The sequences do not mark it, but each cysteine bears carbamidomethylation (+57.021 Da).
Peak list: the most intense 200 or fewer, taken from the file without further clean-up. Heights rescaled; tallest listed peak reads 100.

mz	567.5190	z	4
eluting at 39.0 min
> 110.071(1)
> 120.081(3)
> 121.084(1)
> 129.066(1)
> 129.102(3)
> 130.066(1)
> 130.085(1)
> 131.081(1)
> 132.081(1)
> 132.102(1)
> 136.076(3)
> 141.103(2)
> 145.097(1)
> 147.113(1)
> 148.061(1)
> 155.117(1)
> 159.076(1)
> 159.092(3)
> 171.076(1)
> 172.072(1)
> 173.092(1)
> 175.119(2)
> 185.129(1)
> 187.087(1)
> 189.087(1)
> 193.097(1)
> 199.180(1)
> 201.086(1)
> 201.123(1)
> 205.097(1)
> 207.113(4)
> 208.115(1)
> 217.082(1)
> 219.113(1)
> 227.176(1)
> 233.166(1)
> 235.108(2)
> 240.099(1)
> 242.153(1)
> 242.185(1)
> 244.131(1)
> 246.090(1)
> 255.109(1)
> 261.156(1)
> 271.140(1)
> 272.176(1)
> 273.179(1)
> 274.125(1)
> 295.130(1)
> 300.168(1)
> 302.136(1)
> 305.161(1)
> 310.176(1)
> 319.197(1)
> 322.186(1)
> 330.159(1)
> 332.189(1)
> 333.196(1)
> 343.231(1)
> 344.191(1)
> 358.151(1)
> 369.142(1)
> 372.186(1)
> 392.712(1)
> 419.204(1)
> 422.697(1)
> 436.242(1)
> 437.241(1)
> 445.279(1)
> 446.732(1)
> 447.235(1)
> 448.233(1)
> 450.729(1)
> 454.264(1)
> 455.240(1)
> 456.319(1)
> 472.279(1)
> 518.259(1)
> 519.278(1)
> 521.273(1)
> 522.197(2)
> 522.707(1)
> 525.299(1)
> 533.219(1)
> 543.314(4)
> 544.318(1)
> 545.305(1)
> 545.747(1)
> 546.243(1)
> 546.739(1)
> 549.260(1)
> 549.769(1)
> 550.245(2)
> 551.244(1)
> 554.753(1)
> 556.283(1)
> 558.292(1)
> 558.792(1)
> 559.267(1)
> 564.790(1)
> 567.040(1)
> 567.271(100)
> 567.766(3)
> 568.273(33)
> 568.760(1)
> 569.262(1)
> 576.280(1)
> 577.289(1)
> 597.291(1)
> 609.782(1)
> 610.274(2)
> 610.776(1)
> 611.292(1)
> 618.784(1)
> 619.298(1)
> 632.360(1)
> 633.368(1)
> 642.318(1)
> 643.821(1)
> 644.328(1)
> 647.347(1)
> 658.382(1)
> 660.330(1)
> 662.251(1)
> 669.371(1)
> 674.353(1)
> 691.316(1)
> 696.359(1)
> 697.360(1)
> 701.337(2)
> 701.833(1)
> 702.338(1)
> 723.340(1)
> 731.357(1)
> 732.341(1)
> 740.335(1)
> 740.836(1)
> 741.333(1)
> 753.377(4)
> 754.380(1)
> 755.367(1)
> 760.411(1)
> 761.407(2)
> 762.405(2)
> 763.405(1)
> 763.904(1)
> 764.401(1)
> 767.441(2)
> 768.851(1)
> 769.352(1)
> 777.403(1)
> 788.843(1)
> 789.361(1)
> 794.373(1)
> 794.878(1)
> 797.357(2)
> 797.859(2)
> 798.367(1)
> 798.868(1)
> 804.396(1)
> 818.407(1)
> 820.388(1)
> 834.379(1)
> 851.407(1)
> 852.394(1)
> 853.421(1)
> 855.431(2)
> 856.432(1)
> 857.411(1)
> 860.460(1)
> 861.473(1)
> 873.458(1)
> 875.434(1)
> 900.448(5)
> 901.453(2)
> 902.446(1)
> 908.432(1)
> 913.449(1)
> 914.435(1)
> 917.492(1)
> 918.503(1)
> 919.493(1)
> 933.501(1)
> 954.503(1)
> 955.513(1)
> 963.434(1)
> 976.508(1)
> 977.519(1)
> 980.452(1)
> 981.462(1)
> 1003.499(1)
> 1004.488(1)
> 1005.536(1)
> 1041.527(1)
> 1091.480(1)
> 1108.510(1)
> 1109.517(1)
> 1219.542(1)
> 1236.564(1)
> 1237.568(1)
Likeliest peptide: KLTEAMGGGWQQEQFEHYK
How sure: very strong, 99%
Theoretical neutral mass: 2266.0477 Da
Precursor mass error: -0.4 ppm
Bond coverage: 16 of 18
Measured neutral mass: 2266.047 Da
Interpreted peaks: 543.314 -> b5 | 129.102 -> y1-H2O | 120.081 -> immonium F | 136.076 -> immonium Y | 159.092 -> immonium W | 797.859 -> y13 2+ 13C | 797.357 -> y13 2+ | 610.274 -> y9-NH3 2+ | 1108.510 -> y8 | 147.113 -> y1 | 544.318 -> b5 13C | 798.367 -> y13 2+ 13C2 | 723.340 -> y5 | 980.452 -> y7 | 525.299 -> b5-H2O | 610.776 -> y9-NH3 2+ 13C | 674.353 -> b6 | 447.235 -> y3 | 768.851 -> y12 2+ | 546.243 -> y8-NH3 2+ | 609.782 -> y9-H2O 2+ | 110.071 -> immonium H | 576.280 -> y4 | 851.407 -> y6 | 740.335 -> y11 2+ | 981.462 -> y7 13C | 246.090 -> int(MGG) | 1219.542 -> y9-NH3 | 1091.480 -> y8-NH3 | 130.085 -> y1-NH3 | 618.784 -> y9 2+ | 769.352 -> y12 2+ 13C | 472.279 -> b4 | 1109.517 -> y8 13C | 545.747 -> y8-H2O 2+ | 310.176 -> y2 | 358.151 -> int(GGGW) | 302.136 -> int(TEA) | 1236.564 -> y9 | 788.843 -> y13-NH3 2+ | 554.753 -> y8 2+ | 172.072 -> int(GGG) | 1237.568 -> y9 13C | 242.185 -> b2 | 740.836 -> y11 2+ 13C | 741.333 -> y11 2+ 13C2 | 343.231 -> b3 | 963.434 -> y7-NH3 | 798.868 -> y13 2+ 13C3 | 121.084 -> immonium F 13C | 834.379 -> y6-NH3 | 454.264 -> b4-H2O

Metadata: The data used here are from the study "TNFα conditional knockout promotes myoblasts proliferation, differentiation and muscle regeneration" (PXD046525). This sample is of Mus musculus origin. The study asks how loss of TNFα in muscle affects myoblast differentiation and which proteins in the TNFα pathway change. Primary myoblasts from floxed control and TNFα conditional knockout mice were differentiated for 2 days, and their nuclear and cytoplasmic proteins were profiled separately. Sample details: material: primary myoblasts; genotype: floxed control (Tnf flox); time: 2 days differentiation; extract: cytoplasmic protein fraction. Enzyme used for proteolysis: trypsin. Mass spectrometer Orbitrap Exploris 480, fragmentation HCD.